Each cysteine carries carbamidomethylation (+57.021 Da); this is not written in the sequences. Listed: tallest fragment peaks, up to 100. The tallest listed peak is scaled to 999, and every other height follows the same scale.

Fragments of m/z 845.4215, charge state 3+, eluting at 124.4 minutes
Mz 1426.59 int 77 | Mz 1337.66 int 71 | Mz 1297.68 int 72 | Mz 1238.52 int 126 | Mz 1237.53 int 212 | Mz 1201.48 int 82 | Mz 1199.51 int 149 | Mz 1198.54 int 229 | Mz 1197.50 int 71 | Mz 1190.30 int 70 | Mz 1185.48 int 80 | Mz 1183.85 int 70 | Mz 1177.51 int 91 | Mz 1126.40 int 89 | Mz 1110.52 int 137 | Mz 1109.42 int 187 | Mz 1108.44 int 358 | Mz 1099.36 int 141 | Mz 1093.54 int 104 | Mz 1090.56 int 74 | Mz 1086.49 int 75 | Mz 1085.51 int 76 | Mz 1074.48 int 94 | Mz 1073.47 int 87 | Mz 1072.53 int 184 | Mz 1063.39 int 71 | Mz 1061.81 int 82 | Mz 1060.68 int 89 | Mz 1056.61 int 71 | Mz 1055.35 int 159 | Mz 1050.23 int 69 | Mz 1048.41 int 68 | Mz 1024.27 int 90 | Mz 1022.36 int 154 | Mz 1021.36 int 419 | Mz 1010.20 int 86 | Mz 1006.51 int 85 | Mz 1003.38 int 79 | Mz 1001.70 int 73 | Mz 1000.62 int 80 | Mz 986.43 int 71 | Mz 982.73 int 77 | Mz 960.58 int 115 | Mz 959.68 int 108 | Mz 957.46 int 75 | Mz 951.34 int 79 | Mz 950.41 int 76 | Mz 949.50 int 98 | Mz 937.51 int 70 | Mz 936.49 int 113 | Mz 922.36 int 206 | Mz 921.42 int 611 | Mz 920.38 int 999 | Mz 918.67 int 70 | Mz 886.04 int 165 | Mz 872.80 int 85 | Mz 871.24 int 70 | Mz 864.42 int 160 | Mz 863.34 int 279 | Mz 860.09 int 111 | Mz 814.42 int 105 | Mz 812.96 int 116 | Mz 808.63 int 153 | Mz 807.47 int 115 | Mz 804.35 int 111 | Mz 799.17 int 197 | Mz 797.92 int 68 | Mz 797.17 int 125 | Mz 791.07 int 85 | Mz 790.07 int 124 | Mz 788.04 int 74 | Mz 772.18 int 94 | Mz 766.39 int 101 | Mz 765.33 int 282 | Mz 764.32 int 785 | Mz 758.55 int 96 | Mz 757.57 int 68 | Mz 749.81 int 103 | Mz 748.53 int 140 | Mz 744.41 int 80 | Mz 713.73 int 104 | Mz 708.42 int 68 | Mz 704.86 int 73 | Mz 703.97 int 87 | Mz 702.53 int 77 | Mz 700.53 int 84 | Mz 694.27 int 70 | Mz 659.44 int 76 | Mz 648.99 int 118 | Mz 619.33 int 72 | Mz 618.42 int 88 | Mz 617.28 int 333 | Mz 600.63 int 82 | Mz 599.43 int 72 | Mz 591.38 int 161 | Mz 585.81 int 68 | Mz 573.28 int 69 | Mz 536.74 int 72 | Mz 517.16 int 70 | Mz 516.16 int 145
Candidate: IK(+8)WGDAGAEYVVESTGVFTTMEK(+8)
How sure: very strong
Modified residues: a heavy SILAC label on K2 and a heavy SILAC label on K23; Elemental formula: C101[13C]12H172N22[15N]4O37S; Precursor mass error: +1.8 ppm; Share of listed intensity explained: 47%; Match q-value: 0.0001; Protein match: Glyceraldehyde-3-phosphate dehydrogenase (GAPDH, P04406); Residues: 85-107; Species: Homo sapiens; Measured neutral mass: 2533.243 Da; Residues whose order the peaks leave open: I1-E9, S14-T15, M21-K23
Assignments:
m/z 516.16: y4
m/z 617.28: y5
m/z 764.32: y6
m/z 863.34: y7
m/z 920.38: y8
m/z 1108.44: y10
m/z 1237.53: y11
m/z 936.49: b9
m/z 1099.36: b10
m/z 1198.54: b11
m/z 1297.68: b12
m/z 1426.59: b13
m/z 713.73: b13 2+
m/z 886.04: b17 2+
m/z 959.68: b18 2+
m/z 1010.20: b19 2+
m/z 1060.68: b20 2+
m/z 1003.38: y9-H2O
m/z 1021.36: y9 or y19 2+
m/z 618.42: y5 isotope
m/z 765.33: y6 isotope
m/z 921.42: y8 isotope
m/z 937.51: b9 isotope
m/z 1109.42: y10 isotope
m/z 1199.51: b11 isotope
m/z 1238.52: y11 isotope

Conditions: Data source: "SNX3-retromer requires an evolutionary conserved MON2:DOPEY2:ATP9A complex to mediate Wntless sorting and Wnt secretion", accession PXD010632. Organism: Homo sapiens. Recorded for this sample: strain: RPE-1; material: cell lysate; extract: GFP nanotrap immunoprecipitation; silac channels: GFP (light), GFP-SNX3 (medium), GFP-SNX12 (heavy). The peptides come from proteins digested with trypsin. How were the spectra acquired? On LTQ Orbitrap Velos, using CID. The fragment scans are low resolution (about ±0.5 m/z).